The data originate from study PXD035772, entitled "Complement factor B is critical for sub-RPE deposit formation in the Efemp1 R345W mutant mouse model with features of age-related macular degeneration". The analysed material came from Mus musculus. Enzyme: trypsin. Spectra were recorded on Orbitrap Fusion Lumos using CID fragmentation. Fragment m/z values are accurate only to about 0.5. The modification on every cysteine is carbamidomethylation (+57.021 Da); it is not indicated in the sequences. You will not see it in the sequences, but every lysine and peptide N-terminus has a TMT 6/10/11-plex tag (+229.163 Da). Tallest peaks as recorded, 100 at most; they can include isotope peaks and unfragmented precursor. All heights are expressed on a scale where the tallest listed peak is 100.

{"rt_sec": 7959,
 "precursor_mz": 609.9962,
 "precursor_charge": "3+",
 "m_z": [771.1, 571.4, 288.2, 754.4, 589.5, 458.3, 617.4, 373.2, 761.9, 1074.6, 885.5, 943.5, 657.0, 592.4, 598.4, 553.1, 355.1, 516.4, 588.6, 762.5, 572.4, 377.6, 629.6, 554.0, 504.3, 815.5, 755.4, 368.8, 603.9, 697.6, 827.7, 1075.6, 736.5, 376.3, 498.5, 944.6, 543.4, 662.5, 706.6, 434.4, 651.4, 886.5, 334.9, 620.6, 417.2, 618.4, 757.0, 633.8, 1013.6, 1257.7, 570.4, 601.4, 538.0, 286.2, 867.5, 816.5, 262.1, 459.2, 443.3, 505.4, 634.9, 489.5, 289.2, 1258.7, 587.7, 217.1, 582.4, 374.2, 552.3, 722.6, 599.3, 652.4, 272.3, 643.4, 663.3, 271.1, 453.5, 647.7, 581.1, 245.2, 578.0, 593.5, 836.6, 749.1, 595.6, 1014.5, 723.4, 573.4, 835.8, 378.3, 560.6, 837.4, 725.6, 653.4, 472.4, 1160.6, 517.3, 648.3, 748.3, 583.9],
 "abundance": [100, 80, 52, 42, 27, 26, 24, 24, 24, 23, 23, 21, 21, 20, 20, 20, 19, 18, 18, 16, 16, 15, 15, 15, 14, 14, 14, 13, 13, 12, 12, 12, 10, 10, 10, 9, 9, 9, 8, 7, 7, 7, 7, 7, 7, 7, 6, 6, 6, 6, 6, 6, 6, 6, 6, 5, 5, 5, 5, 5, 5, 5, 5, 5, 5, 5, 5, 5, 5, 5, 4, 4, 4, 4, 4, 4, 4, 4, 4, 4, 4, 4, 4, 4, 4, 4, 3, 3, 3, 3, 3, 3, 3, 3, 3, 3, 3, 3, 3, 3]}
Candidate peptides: {"NNIPFQMHTVELR": "99%"}
Modified residues: only the fixed ones; Backbone bonds with an ion: 11 of 12; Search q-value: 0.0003; Protein: Glutathione S-transferase theta-1 (Gstt1, Q64471); Residues: 24-36; Stretches of unproven order: N1-N2
Assigned peaks: 288.2 = y2; 417.2 = y3; 516.4 = y4; 617.4 = y5; 754.4 = y6; 377.6 = y6 2+; 885.5 = y7; 443.3 = y7 2+; 1013.6 = y8; 1160.6 = y9; 1257.7 = y10; 629.6 = y10 2+; 458.3 = b2; 571.4 = b3; 815.5 = b5; 943.5 = b6; 1074.6 = b7; 657.0 = b9 2+; 706.6 = b10 2+; 771.1 = b11 2+; 827.7 = b12 2+; 736.5 = y6-H2O; 368.8 = y6-H2O 2+; 867.5 = y7-H2O; 651.4 = b4-NH3; 697.6 = b10-H2O 2+; 761.9 = b11-H2O 2+; 543.4 = a3; 459.2 = b2 isotope; 517.3 = y4 isotope; 572.4 = b3 isotope; 618.4 = y5 isotope; 755.4 = y6 isotope; 816.5 = b5 isotope; 886.5 = y7 isotope; 944.6 = b6 isotope; 1014.5 = y8 isotope; 1075.6 = b7 isotope; 1258.7 = y10 isotope